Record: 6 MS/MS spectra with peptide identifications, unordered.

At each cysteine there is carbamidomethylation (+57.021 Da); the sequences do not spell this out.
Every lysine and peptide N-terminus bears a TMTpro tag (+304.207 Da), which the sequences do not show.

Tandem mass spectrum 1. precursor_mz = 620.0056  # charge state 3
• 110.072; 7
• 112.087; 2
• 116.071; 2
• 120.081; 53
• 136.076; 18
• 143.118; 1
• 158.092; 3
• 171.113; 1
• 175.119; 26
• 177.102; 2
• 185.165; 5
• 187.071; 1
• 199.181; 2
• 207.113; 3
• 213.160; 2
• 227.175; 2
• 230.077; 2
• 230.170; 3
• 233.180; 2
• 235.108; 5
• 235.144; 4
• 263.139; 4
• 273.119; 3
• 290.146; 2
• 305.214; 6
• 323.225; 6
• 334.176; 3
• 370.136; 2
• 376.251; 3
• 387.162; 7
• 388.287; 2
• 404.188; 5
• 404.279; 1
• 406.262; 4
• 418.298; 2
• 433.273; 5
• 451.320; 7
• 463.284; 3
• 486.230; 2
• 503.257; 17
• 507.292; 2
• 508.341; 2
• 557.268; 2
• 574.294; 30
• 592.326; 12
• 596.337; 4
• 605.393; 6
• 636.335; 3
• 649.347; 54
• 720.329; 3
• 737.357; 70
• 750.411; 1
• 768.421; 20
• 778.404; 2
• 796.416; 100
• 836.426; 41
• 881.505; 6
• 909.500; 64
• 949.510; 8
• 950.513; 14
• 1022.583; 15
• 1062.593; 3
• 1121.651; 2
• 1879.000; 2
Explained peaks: {"b5": 796.416, "y6": 737.357, "b6": 909.500, "b4": 649.347, "immonium F": 120.081, "y7": 836.426, "y5": 574.294, "y1": 175.119, "a5": 768.421, "immonium Y": 136.076, "y4": 503.257, "b7": 1022.583, "b3": 592.326, "y8": 949.510, "y3-NH3": 387.162, "whole tag": 305.214, "a6": 881.505, "y3": 404.188, "int YA": 235.108, "int LV-CO": 185.165, "b1": 406.262, "int VY": 263.139, "int VY-CO": 235.144, "y9": 1062.593, "int VYA": 334.176, "b2": 463.284, "y2-NH3": 273.119, "int YA-CO": 207.113, "y1-NH3": 158.092, "y6-NH3": 720.329, "y4-NH3": 486.230, "int LV": 213.160, "b5-H2O": 778.404, "int LL-CO": 199.181, "b8": 1121.651, "y2": 290.146, "y5-NH3": 557.268, "immonium R-NH3": 112.087, "int LL": 227.175, "int ND": 230.077, "int AV-CO": 143.118, "int AV": 171.113, "int GE": 187.071}
Best hit: TGEGFLLVYAVNDR (confidence 99%)
Precursor mass error: -0.4 ppm | Intensity explained: 89% | Backbone bonds with an ion: 13 of 13 | Source protein: Ras-related protein R-Ras (RRAS, A0A9F2MXQ5) | Observed mass: 1856.995 Da

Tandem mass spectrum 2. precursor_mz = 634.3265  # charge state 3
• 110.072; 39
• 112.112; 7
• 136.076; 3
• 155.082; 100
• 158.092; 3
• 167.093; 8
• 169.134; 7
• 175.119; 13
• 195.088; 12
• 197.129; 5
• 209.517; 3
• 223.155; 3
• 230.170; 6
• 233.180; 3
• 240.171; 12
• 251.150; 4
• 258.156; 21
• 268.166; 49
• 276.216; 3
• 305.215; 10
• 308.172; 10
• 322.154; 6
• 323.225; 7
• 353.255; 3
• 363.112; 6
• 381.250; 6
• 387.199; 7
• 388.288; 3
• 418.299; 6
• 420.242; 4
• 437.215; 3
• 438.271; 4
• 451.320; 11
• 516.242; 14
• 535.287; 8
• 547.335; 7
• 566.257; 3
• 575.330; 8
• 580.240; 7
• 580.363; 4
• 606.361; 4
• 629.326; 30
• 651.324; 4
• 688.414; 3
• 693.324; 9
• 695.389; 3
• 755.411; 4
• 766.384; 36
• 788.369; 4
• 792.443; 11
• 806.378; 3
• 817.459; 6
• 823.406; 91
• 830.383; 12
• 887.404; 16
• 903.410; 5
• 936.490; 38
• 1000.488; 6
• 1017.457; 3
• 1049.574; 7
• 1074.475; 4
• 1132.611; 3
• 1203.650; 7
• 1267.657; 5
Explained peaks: {"immonium H": 110.072, "y1": 451.320, "whole tag": 305.215, "b4": 903.410, "b2": 651.324, "b6": 1074.475, "immonium Y": 136.076, "b5": 1017.457}
Best hit: WCHDNGVNYK (confidence 90%)
Precursor mass error: +1.6 ppm | Intensity explained: 10% | Backbone bonds with an ion: 5 of 9 | Source protein: Fibronectin (FN1, A0A9F5IAW4) | Observed mass: 1899.958 Da

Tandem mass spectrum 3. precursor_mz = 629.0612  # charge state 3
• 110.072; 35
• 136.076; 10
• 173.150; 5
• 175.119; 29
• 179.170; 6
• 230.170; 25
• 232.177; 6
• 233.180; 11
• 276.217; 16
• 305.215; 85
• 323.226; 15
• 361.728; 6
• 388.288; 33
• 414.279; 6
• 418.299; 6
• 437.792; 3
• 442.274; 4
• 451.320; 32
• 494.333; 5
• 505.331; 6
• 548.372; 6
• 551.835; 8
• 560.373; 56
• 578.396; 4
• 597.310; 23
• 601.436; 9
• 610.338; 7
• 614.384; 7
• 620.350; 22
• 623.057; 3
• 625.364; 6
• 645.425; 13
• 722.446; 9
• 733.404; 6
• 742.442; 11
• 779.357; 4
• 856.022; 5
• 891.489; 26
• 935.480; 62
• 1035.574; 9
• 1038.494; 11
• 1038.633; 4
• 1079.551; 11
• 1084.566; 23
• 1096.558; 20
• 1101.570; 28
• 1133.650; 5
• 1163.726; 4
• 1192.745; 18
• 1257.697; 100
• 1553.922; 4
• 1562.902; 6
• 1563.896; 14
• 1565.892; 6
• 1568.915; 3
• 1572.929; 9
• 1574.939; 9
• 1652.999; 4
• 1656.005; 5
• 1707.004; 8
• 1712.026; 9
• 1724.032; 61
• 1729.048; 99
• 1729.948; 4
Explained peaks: {"whole tag": 305.215, "y1": 175.119, "y6": 1035.574, "y3": 722.446, "b1": 418.299, "y3^2": 361.728, "b7^2": 856.022, "b5": 1163.726, "parent-H2O^3": 623.057}
Best hit: LKPTDKDR (confidence 90%)
Precursor mass error: +0.2 ppm | Intensity explained: 14% | Backbone bonds with an ion: 4 of 7 | Source protein: Protein kinase C alpha type (PRKCA, A0A9F2W8L0) | Observed mass: 1884.162 Da

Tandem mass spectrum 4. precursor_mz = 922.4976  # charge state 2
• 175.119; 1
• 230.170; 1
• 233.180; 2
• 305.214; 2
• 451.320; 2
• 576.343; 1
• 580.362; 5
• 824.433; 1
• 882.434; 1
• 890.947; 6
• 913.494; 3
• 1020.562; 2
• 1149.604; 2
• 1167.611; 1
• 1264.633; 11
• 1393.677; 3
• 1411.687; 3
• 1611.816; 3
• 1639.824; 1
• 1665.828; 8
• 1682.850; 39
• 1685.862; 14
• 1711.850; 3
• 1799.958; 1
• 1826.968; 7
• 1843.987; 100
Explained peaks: {"parent": 1843.987, "b8": 1264.633, "y2": 580.362, "b9": 1393.677, "parent-H2O^2": 913.494, "y1": 451.320, "b6": 1020.562, "whole tag": 305.214, "b7": 1149.604, "y7": 1167.611, "y4": 824.433}
Best hit: SREITEEDEK (confidence 90%)
Precursor mass error: -0.7 ppm | Intensity explained: 58% | Backbone bonds with an ion: 5 of 9 | Source protein: Nestin (NES, A0A9F2R6X5) | Observed mass: 1842.981 Da

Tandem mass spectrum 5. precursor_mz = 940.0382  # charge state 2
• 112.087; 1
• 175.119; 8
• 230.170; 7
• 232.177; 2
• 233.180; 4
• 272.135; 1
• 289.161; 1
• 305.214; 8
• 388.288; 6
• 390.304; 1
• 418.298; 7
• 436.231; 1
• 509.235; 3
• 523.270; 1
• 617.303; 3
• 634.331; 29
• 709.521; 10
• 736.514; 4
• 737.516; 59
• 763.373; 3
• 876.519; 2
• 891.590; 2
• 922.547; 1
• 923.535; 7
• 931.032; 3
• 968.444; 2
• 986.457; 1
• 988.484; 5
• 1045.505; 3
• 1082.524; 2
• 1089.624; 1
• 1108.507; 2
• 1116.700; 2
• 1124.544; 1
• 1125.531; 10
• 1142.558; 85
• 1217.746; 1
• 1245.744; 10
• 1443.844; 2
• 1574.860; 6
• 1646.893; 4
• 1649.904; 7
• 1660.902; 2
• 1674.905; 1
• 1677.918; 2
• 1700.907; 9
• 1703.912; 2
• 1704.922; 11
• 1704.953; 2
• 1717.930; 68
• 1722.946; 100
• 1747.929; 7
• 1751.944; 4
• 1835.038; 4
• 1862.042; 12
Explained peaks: {"y10": 1142.558, "b1": 737.516, "y5": 634.331, "b6": 1245.744, "a1": 709.521, "y10-NH3": 1125.531, "whole tag": 305.214, "y1": 175.119, "y8": 988.484, "y5-NH3": 617.303, "y9": 1045.505, "int PGPQE": 509.235, "parent-H2O^2": 931.032, "y6": 763.373, "b3": 891.590, "b5": 1116.700, "b10": 1704.953, "b8": 1443.844, "immonium R-NH3": 112.087, "y3": 436.231, "y2-NH3": 272.135, "a6": 1217.746, "y2": 289.161, "y10-H2O": 1124.544}
Best hit: KPGPQEPTFNR (confidence 99%)
Precursor mass error: +0.5 ppm | Intensity explained: 47% | Backbone bonds with an ion: 8 of 10 | Source protein: COP9 signalosome complex subunit 8 (COPS8, A0A9F2N9N2) | Observed mass: 1878.062 Da

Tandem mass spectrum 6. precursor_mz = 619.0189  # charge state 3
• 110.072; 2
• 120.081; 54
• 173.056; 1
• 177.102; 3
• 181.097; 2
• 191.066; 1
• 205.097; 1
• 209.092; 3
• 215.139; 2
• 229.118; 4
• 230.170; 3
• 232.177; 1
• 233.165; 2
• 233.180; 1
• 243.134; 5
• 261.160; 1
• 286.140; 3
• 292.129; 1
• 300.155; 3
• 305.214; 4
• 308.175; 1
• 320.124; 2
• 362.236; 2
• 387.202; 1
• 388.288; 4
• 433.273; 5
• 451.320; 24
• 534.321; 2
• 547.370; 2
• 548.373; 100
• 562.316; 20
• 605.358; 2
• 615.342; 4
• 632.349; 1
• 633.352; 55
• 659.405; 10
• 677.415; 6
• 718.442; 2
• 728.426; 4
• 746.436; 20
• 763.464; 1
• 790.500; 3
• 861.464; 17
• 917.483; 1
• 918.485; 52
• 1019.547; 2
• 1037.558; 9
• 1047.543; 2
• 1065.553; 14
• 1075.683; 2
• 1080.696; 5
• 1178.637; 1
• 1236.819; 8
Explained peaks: {"y2": 548.373, "b4": 633.352, "immonium F": 120.081, "b7": 918.485, "y1": 451.320, "b5": 746.436, "b3": 562.316, "b6": 861.464, "b8": 1065.553, "y3-H2O": 659.405, "a8": 1037.558, "y3": 677.415, "int LE": 243.134, "b2": 433.273, "whole tag": 305.214, "int LD": 229.118, "b5-H2O": 728.426, "b4-H2O": 615.342, "y4": 790.500, "int LDG": 286.140, "int ALD": 300.155, "int GF-CO": 177.102, "int FL-CO": 233.165, "a4": 605.358, "int LE-CO": 215.139, "b1": 362.236, "int DGF": 320.124, "a5": 718.442, "b8-H2O": 1047.543, "a3": 534.321, "int FL": 261.160, "int DG": 173.056, "int GF": 205.097, "b9": 1178.637}
Best hit: GAEALDGFLEPK (confidence 99%)
Precursor mass error: -1.9 ppm | Intensity explained: 91% | Backbone bonds with an ion: 11 of 11 | Source protein: Hematopoietic progenitor cell antigen CD34 (CD34, A0A9F2NIE5) | Observed mass: 1854.035 Da

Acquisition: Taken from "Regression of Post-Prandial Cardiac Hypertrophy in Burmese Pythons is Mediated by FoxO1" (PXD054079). Source organism: Python bivittatus. Digest: trypsin. Spectra were acquired on Q Exactive HF-X. Multiply charged fragments may be listed at their singly charged m/z, since the data were charge-deconvoluted.